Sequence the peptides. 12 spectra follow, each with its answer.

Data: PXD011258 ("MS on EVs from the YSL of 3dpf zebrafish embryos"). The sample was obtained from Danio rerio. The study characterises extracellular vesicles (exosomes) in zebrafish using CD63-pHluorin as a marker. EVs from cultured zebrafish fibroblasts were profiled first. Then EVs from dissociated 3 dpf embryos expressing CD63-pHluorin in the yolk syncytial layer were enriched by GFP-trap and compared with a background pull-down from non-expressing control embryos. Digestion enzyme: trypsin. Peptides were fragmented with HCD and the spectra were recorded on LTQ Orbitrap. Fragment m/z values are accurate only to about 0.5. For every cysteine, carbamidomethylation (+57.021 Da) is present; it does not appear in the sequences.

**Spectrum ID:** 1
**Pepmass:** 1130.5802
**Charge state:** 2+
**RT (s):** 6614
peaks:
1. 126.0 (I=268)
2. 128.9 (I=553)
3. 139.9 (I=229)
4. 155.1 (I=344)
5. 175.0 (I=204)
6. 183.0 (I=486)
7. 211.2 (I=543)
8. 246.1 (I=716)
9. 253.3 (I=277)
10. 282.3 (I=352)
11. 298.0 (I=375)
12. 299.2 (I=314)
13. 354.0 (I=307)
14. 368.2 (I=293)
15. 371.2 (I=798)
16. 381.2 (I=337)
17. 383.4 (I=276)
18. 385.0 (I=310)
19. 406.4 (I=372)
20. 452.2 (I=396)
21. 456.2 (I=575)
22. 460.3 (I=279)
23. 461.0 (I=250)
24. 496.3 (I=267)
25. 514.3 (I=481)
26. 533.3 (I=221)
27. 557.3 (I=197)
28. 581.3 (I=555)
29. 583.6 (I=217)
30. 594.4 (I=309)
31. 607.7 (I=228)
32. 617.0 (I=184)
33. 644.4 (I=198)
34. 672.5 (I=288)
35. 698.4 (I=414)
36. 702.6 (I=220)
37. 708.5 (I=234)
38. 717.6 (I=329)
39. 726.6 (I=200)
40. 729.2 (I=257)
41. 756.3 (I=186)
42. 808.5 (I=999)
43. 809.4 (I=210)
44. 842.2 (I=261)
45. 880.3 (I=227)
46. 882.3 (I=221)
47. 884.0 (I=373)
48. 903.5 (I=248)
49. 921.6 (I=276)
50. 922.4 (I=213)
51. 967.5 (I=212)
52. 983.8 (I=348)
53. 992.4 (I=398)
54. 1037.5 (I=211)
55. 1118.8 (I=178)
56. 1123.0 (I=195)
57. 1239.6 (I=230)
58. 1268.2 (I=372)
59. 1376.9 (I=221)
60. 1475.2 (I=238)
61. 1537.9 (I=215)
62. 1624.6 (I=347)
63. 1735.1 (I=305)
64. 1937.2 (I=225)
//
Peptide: CLPLSTDPAEAIAIGAVEASFK (very likely)
Modifications: only the fixed ones; Formula: C100H162N24O33S; Taxon: Danio rerio
Marked peaks:
381.2 y3
452.2 y4
581.3 y5
808.5 y8
921.6 y9
992.4 y10
1376.9 y14
371.2 b3
672.5 b6
128.9 y1-H2O
903.5 y9-H2O
246.1 a2
456.2 a4
644.4 a6 or y13-H2O(2+)
809.4 y8+i

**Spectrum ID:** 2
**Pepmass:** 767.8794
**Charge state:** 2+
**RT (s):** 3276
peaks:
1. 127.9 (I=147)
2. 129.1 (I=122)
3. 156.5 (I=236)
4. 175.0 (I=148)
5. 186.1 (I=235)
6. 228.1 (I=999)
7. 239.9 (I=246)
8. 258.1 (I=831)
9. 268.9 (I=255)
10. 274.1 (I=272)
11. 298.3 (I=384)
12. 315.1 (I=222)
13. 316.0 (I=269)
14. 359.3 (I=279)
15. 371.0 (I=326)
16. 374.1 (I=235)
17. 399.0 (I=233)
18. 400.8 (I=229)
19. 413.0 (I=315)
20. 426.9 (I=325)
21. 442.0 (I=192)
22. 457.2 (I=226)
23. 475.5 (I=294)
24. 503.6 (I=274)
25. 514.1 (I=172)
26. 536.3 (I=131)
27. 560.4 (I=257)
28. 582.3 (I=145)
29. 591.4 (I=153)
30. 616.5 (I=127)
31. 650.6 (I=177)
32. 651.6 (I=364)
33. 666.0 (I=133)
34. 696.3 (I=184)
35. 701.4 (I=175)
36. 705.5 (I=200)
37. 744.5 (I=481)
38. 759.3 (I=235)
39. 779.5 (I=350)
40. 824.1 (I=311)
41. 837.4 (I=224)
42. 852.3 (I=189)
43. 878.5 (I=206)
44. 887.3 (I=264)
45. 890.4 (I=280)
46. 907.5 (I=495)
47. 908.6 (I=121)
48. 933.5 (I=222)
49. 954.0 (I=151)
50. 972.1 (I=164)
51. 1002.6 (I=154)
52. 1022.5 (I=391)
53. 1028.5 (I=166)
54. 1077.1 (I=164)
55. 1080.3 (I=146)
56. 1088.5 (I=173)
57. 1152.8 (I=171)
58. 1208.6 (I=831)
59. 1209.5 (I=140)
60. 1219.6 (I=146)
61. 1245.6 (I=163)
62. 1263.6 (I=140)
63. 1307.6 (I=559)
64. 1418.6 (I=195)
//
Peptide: VQVGEDQEFAVGTR (near certain)
Modifications: none; Formula: C65H103N19O24; Taxon: Danio rerio
Marked peaks:
175.0 y1
779.5 y7
907.5 y8
1022.5 y9
1208.6 y11
1307.6 y12
228.1 b2
890.4 y8-NH3
1418.6 y13-NH3
908.6 y8+i
1209.5 y11+i

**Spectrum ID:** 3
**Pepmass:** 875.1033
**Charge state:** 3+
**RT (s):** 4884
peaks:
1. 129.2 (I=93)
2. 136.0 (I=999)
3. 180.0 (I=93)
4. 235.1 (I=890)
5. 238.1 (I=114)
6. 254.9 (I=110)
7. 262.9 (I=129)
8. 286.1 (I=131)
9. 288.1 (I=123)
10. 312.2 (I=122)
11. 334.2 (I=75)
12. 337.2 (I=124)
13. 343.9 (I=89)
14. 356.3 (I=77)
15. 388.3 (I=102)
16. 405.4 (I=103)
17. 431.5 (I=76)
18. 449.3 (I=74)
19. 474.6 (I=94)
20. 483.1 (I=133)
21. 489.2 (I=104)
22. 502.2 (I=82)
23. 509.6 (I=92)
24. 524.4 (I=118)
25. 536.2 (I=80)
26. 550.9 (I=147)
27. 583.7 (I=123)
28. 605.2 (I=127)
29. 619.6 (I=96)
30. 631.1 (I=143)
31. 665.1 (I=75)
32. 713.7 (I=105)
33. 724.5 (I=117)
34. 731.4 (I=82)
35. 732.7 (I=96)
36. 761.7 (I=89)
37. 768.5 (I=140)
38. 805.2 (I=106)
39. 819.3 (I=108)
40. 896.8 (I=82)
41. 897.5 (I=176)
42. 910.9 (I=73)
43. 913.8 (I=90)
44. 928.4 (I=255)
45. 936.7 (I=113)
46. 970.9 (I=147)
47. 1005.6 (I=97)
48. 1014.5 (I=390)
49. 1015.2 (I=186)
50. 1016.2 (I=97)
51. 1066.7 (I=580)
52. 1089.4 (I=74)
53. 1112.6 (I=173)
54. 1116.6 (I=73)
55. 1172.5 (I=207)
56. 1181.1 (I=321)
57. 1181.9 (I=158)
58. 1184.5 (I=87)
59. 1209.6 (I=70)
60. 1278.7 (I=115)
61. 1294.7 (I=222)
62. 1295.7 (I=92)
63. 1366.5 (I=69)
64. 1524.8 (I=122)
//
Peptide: YVEGFPLHRDDIDGIQYLYGPR (near certain)
Modifications: none; Formula: C121H175N31O35; Taxon: Danio rerio
Marked peaks:
605.2 y5
768.5 y6
1294.7 y11
1524.8 y13
1014.5 y17(2+)
1116.6 y19(2+)
1181.1 y20(2+)
449.3 b4
928.4 b16(2+)
619.6 b16(3+)
312.2 y3-NH3
1005.6 y17-H2O(2+)
235.1 a2
1066.7 y9 or b18(2+)
136.0 immonium Y
1295.7 y11+i

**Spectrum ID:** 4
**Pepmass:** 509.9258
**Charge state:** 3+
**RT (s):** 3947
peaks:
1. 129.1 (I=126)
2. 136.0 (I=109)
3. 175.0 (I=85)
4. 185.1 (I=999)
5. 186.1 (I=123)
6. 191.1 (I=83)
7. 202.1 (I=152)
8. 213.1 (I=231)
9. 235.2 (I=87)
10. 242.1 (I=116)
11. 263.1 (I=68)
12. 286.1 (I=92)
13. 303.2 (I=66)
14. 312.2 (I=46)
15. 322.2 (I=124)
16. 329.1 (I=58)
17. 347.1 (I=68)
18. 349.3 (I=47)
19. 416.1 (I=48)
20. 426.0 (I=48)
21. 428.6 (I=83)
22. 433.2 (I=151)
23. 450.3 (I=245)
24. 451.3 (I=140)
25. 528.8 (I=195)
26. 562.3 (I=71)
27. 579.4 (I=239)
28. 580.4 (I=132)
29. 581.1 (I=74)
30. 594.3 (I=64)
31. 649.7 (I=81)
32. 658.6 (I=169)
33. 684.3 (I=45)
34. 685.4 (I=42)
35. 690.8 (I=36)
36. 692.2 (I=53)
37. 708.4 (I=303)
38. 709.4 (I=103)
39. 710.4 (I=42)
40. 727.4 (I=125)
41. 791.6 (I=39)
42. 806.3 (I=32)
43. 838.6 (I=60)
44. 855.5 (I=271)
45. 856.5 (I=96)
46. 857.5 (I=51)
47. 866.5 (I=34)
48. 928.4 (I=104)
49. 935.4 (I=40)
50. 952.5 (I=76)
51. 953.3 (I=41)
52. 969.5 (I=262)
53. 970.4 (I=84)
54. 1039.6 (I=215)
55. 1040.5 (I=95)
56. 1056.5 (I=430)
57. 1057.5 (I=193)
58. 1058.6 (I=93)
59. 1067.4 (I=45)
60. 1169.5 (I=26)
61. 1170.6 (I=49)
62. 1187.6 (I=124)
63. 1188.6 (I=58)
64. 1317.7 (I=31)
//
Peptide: VIGAMSNFEEFRK (near certain)
Modifications: none; Formula: C68H106N18O20S; Taxon: Danio rerio
Marked peaks:
303.2 y2
450.3 y3
579.4 y4
708.4 y5
855.5 y6
428.6 y6(2+)
969.5 y7
1056.5 y8
528.8 y8(2+)
1187.6 y9
594.3 y9(2+)
658.6 y11(2+)
213.1 b2
129.1 y1-H2O
562.3 y4-NH3
952.5 y7-NH3
1169.5 y9-H2O
1170.6 y9-NH3
185.1 a2
286.1 y6(3+) or y2-NH3
433.2 y3-NH3 or y11-H2O(3+)
709.4 y5+i
856.5 y6+i
953.3 y7-NH3+i
970.4 y7+i
1057.5 y8+i
1188.6 y9+i

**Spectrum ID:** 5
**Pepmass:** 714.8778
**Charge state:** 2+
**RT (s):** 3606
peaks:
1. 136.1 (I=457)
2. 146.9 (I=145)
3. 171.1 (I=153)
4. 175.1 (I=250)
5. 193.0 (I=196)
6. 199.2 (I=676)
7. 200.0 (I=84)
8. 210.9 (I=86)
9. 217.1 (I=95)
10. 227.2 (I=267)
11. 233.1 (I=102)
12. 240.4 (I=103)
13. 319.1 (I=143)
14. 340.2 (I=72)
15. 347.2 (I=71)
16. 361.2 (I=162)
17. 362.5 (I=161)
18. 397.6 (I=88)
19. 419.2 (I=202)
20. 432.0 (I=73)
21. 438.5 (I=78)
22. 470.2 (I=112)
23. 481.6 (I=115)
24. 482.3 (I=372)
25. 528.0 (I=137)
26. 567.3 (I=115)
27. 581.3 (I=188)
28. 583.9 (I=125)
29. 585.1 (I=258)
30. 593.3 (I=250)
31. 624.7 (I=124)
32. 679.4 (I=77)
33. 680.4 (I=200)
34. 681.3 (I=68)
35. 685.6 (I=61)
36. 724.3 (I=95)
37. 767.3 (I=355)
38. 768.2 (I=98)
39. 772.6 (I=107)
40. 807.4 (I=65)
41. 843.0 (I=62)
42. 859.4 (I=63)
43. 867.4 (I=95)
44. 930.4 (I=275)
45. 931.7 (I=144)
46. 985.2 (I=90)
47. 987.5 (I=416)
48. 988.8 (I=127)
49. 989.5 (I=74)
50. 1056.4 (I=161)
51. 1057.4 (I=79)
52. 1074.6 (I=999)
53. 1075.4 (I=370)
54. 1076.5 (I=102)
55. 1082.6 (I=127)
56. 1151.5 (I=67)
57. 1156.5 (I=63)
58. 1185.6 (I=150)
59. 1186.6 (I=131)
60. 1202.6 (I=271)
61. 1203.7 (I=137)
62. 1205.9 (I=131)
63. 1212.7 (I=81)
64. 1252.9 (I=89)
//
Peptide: LLQSGYSVVYGSR (near certain)
Modifications: none; Formula: C64H101N17O20; Taxon: Danio rerio
Marked peaks:
175.1 y1
319.1 y3
581.3 y5
680.4 y6
767.3 y7
930.4 y8
987.5 y9
1074.6 y10
1202.6 y11
227.2 b2
1185.6 y11-NH3
199.2 a2
1082.6 a10
482.3 y4 or b5-NH3
136.1 immonium Y
681.3 y6+i
768.2 y7+i
1075.4 y10+i
1186.6 y11-NH3+i
1203.7 y11+i

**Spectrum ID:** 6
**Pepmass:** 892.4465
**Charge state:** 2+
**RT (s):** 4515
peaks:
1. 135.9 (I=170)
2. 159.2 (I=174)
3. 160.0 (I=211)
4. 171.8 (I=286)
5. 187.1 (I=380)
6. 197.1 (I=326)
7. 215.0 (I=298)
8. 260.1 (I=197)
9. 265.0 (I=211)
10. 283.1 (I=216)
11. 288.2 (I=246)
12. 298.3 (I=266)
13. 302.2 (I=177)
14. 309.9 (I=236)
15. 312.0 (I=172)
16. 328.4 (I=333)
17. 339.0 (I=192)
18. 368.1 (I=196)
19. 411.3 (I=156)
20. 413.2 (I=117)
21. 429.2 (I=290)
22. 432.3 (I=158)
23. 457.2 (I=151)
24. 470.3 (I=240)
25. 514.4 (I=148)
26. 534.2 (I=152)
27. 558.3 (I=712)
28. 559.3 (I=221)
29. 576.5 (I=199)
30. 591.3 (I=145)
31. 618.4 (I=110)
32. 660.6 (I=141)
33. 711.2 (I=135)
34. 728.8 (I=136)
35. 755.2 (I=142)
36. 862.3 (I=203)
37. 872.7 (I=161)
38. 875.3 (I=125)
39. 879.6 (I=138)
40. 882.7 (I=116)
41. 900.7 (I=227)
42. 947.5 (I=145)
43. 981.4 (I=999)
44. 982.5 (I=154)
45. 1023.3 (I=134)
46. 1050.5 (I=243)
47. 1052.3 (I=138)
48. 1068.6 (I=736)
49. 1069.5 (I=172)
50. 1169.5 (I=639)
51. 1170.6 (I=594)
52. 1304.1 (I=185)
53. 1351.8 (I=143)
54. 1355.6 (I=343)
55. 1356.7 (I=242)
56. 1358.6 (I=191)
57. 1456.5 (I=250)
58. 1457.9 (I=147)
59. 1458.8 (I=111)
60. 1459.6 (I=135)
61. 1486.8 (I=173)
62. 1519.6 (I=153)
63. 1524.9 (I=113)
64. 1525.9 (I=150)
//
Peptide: ITITWTSPSSEVSGYR (very likely)
Modifications: none; Formula: C79H122N20O27; Taxon: Danio rerio
Marked peaks:
981.4 y9
1068.6 y10
1169.5 y11
1355.6 y12
1456.5 y13
728.8 y13(2+)
215.0 b2
328.4 b3
429.2 b4
1050.5 y10-H2O
197.1 b2-H2O
411.3 b4-H2O
187.1 a2
135.9 immonium Y
159.2 immonium W
982.5 y9+i
1069.5 y10+i
1170.6 y11+i
1356.7 y12+i

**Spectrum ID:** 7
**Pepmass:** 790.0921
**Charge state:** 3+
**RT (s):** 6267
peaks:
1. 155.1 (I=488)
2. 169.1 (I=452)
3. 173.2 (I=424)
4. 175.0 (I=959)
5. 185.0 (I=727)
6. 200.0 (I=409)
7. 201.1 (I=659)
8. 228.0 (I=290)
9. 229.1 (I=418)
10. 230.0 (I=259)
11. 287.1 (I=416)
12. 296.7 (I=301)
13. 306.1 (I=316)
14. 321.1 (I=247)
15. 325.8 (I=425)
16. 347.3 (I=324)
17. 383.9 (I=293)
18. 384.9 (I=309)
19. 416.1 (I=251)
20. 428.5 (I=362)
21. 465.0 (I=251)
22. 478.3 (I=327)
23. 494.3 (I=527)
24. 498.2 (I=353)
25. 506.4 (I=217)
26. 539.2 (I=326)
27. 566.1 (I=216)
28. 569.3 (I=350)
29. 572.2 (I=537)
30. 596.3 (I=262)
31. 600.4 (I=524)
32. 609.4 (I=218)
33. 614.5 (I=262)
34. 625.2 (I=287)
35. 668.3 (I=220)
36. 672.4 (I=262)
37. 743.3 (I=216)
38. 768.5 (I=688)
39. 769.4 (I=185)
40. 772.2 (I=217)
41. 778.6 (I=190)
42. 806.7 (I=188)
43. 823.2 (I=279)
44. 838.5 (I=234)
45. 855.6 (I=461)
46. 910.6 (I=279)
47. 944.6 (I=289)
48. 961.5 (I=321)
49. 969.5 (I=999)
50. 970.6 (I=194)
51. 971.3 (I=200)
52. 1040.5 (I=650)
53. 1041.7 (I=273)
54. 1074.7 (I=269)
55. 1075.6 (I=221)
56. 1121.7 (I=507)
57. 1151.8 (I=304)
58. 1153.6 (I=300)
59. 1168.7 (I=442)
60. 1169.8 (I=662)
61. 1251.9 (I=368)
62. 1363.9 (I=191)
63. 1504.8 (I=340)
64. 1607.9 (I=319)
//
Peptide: DIDNGVFVQLVQANSPAALAGLR (near certain)
Modifications: none; Formula: C104H170N30O33; Taxon: Danio rerio
Marked peaks:
175.0 y1
173.2 y3(2+)
416.1 y4
600.4 y6
768.5 y8
384.9 y8(2+)
855.6 y9
969.5 y10
1040.5 y11
1168.7 y12
1607.9 y16
229.1 b2
838.5 y9-NH3
498.2 b5-NH3
596.3 b6-H2O
743.3 b7-H2O
971.3 b9-NH3
201.1 a2
769.4 y8+i
970.6 y10+i
1041.7 y11+i

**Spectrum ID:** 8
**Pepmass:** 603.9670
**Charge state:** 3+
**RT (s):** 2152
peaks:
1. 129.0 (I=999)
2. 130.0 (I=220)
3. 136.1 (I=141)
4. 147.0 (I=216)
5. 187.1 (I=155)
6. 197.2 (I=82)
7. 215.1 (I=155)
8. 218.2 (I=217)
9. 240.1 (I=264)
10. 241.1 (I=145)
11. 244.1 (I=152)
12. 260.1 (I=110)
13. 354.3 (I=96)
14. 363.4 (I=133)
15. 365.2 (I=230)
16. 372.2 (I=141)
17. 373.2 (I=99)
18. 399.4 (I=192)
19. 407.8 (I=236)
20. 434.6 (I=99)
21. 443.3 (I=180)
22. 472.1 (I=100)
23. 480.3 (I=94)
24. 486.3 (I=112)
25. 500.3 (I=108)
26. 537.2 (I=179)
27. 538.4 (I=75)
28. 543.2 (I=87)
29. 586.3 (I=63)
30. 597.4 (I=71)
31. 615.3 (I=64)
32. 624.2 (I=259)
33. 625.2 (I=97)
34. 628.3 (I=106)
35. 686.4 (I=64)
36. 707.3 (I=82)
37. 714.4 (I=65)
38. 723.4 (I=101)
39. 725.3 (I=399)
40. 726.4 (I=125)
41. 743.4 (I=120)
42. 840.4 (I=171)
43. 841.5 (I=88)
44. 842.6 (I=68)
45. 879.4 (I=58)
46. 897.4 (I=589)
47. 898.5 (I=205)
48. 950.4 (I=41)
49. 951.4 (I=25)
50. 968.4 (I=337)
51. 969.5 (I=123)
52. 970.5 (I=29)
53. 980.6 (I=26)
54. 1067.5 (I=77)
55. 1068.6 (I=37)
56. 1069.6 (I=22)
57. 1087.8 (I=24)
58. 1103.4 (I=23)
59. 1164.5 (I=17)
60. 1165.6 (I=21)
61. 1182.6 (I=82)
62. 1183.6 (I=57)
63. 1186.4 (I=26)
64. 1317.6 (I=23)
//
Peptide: KELEKDVAGDTSGDFAK (near certain)
Modifications: none; Formula: C77H124N20O30; Taxon: Danio rerio
Marked peaks:
147.0 y1
218.2 y2
365.2 y3
480.3 y4
537.2 y5
624.2 y6
725.3 y7
840.4 y8
897.4 y9
968.4 y10
1182.6 y12
500.3 b4
628.3 b5
743.4 b6
372.2 b6(2+)
543.2 b10(2+)
723.4 b14(2+)
129.0 y1-H2O
707.3 y7-H2O
879.4 y9-H2O
950.4 y10-H2O
1164.5 y12-H2O
1165.6 y12-NH3
240.1 b2-H2O
714.4 b14-H2O(2+)
363.4 y7(2+) or b6-H2O(2+)
538.4 y5+i
625.2 y6+i
898.5 y9+i
969.5 y10+i
1183.6 y12+i

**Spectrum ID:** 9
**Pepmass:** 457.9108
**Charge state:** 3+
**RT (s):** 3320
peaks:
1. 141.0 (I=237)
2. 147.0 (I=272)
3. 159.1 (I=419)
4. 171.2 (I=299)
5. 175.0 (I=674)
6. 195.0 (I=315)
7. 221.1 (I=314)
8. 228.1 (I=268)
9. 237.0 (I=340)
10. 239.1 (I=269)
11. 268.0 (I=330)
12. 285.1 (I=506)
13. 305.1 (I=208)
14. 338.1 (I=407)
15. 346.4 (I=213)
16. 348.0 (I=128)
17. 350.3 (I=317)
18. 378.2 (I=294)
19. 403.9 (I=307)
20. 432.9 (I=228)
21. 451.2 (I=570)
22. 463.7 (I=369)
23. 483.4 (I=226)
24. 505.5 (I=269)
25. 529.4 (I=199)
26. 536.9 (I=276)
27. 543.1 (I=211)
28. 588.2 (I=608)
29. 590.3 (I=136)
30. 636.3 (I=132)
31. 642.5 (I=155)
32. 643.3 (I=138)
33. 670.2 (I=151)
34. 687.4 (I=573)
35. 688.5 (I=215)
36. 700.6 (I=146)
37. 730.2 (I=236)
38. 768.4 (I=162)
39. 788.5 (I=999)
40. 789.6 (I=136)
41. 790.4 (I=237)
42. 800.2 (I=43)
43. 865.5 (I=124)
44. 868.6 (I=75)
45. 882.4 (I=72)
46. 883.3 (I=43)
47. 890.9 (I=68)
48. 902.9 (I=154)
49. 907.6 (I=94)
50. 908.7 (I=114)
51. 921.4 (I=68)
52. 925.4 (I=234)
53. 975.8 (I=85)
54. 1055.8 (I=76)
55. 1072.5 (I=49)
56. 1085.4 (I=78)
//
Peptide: LGEFHTVHLYR (near certain)
Modifications: none; Formula: C64H94N18O16; Taxon: Danio rerio
Marked peaks:
175.0 y1
338.1 y2
451.2 y3
588.2 y4
687.4 y5
788.5 y6
925.4 y7
463.7 y7(2+)
1072.5 y8
536.9 y8(2+)
171.2 b2
921.4 b8
590.3 b10-H2O(2+)
688.5 y5+i
789.6 y6+i

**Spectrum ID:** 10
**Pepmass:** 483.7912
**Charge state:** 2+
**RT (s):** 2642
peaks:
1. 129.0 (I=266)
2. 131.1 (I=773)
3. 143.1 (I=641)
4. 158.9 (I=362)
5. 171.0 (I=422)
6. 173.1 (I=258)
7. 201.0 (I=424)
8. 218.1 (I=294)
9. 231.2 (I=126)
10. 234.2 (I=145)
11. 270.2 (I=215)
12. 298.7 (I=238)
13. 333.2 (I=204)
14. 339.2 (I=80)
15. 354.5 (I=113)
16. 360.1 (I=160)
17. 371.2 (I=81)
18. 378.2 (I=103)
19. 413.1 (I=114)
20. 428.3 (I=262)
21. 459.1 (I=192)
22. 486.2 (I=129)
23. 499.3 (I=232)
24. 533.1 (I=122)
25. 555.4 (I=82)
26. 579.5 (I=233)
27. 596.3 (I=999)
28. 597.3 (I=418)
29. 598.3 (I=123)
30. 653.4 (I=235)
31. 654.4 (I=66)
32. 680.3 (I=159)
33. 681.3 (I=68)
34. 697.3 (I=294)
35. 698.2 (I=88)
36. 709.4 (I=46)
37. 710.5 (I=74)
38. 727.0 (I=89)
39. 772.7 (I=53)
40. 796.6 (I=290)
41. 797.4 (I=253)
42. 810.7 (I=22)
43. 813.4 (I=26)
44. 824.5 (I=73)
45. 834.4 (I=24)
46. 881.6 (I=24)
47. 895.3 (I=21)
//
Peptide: AVVTPAGPVR (near certain)
Modifications: none; Formula: C43H75N13O12; Taxon: Danio rerio
Marked peaks:
428.3 y4
499.3 y5
596.3 y6
298.7 y6(2+)
697.3 y7
796.6 y8
171.0 b2
270.2 b3
680.3 y7-NH3
143.1 a2
371.2 y3 or b4
597.3 y6+i
681.3 y7-NH3+i
698.2 y7+i

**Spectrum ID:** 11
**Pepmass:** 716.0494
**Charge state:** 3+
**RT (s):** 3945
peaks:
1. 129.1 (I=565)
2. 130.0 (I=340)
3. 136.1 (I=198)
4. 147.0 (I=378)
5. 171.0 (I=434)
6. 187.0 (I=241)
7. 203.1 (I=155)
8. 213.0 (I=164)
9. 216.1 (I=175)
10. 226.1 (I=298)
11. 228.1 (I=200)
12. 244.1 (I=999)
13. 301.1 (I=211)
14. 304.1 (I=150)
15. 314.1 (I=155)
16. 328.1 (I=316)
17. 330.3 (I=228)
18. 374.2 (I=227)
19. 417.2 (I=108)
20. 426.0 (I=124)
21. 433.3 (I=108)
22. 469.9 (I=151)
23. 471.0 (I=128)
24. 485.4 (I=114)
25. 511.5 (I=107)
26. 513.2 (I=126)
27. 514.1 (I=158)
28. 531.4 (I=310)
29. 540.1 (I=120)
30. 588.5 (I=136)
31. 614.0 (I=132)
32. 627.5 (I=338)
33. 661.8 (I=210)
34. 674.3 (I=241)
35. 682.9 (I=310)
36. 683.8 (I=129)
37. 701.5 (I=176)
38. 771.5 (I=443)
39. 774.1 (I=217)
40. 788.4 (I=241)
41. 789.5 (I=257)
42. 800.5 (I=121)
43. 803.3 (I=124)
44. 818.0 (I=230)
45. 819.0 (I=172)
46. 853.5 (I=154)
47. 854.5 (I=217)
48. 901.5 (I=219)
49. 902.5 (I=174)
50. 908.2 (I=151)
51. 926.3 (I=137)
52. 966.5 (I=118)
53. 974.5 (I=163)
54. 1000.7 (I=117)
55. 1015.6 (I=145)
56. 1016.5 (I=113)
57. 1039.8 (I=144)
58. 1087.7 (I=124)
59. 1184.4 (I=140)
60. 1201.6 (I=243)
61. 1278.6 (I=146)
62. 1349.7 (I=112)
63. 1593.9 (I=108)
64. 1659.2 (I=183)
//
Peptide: VVNKADAVREATFQMELPK (very likely)
Modifications: none; Formula: C94H156N26O29S; Taxon: Bos taurus
Marked peaks:
147.0 y1
244.1 y2
1349.7 y11
818.0 y14(2+)
853.5 y15(2+)
974.5 y17(2+)
682.9 y18(3+)
627.5 b6
314.1 b6(2+)
701.5 b13(2+)
1000.7 b18(2+)
129.1 y1-H2O
226.1 y2-H2O
171.0 a2

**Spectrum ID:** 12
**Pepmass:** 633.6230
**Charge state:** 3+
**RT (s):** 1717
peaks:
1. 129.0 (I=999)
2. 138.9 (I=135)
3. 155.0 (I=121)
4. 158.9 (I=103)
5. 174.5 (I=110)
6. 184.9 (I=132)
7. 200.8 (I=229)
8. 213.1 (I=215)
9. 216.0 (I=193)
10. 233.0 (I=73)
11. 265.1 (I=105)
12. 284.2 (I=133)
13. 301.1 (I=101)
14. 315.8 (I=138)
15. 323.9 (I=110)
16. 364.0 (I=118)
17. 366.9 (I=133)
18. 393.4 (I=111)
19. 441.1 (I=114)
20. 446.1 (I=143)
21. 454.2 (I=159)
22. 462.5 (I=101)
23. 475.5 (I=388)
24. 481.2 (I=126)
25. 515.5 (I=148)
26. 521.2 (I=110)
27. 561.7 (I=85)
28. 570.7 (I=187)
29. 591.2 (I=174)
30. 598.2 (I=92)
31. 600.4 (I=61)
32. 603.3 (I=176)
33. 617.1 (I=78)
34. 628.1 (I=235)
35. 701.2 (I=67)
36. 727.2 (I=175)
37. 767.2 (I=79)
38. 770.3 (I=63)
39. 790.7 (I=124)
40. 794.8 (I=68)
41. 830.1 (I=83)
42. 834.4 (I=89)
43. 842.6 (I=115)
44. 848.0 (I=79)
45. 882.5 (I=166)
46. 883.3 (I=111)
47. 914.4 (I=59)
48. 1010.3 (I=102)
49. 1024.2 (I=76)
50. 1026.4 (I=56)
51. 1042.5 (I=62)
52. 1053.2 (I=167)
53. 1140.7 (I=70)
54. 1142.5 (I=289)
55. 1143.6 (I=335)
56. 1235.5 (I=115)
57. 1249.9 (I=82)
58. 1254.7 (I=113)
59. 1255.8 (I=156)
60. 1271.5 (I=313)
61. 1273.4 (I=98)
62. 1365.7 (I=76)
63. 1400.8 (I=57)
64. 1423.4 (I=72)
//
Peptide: SKPDAEETCYDKVNSR (near certain)
Modifications: only the fixed ones; Formula: C77H123N23O31S; Taxon: Danio rerio
Marked peaks:
603.3 y5
521.2 y8(2+)
1142.5 y9
1271.5 y10
842.6 y14(2+)
216.0 b2
591.2 b10(2+)
481.2 b5-H2O
475.5 b12(3+) or y4